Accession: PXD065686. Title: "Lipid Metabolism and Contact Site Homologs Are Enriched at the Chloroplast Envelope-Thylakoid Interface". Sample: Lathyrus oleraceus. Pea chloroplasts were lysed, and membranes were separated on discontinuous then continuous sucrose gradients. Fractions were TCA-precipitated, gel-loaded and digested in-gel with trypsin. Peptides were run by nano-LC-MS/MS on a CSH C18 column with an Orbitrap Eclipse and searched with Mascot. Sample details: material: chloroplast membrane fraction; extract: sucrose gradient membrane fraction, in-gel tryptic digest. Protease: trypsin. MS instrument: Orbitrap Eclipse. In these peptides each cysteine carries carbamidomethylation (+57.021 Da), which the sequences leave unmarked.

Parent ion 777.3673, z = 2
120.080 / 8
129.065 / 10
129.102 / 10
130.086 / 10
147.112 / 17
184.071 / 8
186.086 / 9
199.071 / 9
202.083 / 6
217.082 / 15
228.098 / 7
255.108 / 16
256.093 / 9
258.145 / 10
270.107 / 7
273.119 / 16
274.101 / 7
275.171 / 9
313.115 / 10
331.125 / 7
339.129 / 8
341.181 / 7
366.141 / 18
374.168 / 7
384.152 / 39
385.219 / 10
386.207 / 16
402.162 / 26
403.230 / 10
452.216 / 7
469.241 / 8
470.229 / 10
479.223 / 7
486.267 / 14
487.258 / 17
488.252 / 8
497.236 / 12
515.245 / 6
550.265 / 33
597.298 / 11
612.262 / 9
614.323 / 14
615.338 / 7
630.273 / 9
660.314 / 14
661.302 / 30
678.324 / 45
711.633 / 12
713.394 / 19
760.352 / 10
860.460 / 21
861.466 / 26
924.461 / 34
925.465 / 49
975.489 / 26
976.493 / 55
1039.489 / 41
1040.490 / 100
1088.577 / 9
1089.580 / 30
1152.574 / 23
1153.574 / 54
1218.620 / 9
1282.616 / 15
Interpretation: AGGSELDFVQM[Oxidation]QQK - 99%
Modified residues: oxidation on M11; Calculated monoisotopic mass: 1552.7192 Da; Precursor mass error: +0.6 ppm; Bonds covered: 11 of 13; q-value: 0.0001; Source protein: Lycopene epsilon cyclase (KIW84_013864, A0A9D5GYP2); Residues: 78-91; Neutral mass: 1552.720 Da
Matched peaks:
147.112 y_1
275.171 y_2
403.230 y_3
550.265 y_4
678.324 y_5
924.461 y_7
1039.489 y_8
1152.574 y_9
129.065 b_2
186.086 b_3
273.119 b_4
402.162 b_5
515.245 b_6
630.273 b_7
129.102 y_1-H2O
130.086 y_1-NH3
258.145 y_2-NH3
385.219 y_3-H2O
386.207 y_3-NH3
486.267 y_4-CH4SO
614.323 y_5-CH4SO
661.302 y_5-NH3
713.394 y_6-CH4SO
860.460 y_7-CH4SO
975.489 y_8-CH4SO
1088.577 y_9-CH4SO
255.108 b_4-H2O
384.152 b_5-H2O
497.236 b_6-H2O
612.262 b_7-H2O
374.168 a_5
184.071 int(GGS-H2O)
202.083 int(GGS)
256.093 int(GSE-H2O)
274.101 int(GSE)
331.125 int(GGSE)
120.080 immonium F